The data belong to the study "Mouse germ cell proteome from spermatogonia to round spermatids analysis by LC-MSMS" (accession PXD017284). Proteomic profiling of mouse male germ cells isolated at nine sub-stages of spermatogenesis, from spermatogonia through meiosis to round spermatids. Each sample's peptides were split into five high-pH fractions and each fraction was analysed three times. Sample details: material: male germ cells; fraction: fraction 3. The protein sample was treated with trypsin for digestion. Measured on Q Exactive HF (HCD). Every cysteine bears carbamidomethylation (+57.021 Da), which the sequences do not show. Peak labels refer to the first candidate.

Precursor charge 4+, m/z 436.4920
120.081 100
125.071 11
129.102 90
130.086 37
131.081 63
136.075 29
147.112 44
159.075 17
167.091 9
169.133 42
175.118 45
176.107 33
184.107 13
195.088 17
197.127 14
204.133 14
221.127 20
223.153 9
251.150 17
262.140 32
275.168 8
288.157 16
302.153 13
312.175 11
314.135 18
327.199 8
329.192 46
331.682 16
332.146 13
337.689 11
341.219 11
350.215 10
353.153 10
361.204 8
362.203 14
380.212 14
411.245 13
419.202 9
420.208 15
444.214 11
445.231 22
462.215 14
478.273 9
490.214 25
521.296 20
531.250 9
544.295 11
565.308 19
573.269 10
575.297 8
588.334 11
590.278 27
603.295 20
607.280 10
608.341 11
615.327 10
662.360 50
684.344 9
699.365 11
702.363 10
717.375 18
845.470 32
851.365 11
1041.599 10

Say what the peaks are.
y1-18	129.102
y1-17	130.086
a2	131.081
y1	147.112
b2	159.075
y2	262.140
b6(2+)	302.153
internal NLV	327.199
internal GHH	332.146
internal HLV	350.215
b4	353.153
y3	361.204
internal GHHL	445.231
a5	462.215
b5	490.214
y9(2+)	521.296
y5	588.334
b6	603.295
b7-18	684.344
y6-18	699.365
b7	702.363
y6	717.375
y7	845.470
y9	1041.599

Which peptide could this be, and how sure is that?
{"SAGHHLVPVKENLVDK": "99%"}

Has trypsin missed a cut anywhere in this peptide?
Total missed: 1 (after K10).

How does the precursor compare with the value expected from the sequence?
That is an error of -4.9 ppm, since the calculated m/z is 436.4942.

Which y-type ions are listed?
y1, y2, y3, y5, y6, y7 and y9.

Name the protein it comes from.
Xaa-Pro aminopeptidase 1 (Xpnpep1, Q6P1B1), residues 138 to 153.